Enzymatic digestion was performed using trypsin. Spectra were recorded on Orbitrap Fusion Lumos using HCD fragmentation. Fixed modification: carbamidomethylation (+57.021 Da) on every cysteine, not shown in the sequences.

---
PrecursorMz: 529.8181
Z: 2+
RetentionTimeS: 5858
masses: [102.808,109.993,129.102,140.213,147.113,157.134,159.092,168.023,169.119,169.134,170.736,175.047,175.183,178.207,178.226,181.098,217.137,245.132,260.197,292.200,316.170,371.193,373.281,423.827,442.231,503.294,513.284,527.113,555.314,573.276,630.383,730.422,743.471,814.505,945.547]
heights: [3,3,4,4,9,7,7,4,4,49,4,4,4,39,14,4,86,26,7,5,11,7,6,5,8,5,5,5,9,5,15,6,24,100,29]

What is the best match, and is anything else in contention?
1) IMAIEQIIK 99%

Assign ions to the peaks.
129.102 [y1-H2O]; 147.113 [y1]; 217.137 [a2]; 245.132 [b2]; 260.197 [y2]; 316.170 [b3]; 371.193 [int IEQ]; 373.281 [y3]; 442.231 [int AIEQ]; 630.383 [y5]; 743.471 [y6]; 814.505 [y7]; 945.547 [y8]

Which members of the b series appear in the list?
b2 and b3.

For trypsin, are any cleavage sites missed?
It has none.

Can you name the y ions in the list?
y1, y2, y3, y5, y6, y7 and y8.